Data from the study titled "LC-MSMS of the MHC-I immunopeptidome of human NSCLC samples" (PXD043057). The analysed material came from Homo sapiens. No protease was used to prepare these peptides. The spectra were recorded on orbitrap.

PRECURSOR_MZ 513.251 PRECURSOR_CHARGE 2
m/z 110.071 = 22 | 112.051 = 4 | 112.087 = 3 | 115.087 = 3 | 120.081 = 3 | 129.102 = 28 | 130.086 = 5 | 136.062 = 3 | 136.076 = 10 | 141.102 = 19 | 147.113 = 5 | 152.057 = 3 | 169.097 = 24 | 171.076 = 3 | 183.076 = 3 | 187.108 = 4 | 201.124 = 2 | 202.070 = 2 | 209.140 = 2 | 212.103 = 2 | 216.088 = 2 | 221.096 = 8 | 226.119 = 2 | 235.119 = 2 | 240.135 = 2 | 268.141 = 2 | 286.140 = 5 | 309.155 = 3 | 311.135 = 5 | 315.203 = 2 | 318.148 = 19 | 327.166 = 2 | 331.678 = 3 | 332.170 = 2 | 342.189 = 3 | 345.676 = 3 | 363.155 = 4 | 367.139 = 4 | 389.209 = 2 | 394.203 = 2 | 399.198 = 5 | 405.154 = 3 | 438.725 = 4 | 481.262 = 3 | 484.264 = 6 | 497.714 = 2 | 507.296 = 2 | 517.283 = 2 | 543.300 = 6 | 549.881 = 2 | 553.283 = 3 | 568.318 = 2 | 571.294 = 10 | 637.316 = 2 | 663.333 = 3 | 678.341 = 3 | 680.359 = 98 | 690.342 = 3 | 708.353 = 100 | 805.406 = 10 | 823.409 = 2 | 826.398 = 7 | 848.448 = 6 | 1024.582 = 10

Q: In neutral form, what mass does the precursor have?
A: That works out to 1024.487 Da: (m/z − 1.00728) × 2.

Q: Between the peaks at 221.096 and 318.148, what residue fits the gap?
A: Spacing 97.052 -> proline (P), residue mass 97.053.

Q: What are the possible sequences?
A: AQQRSHPAM
Posterior probability: 99%

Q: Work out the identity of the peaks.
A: 110.07 imm(H); 112.09 imm(R-NH3); 183.08 b2-NH3; 221.10 y2; 311.14 b3-NH3; 318.15 y3; 345.68 b6-H2O^2+; 394.20 b7-H2O^2+; 438.73 b8^2+; 484.26 b4; 543.30 a5; 553.28 b5-H2O; 571.29 b5; 680.36 a6; 690.34 b6-H2O; 708.35 b6; 805.41 b7; 826.40 y7

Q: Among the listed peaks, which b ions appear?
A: b4, b5, b6, b7 and b8.

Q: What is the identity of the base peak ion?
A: m/z 708.353 is assigned as b6, that is, the first 6 residues (AQQRSH), charge 1+.

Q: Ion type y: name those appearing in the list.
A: y2, y3 and y7.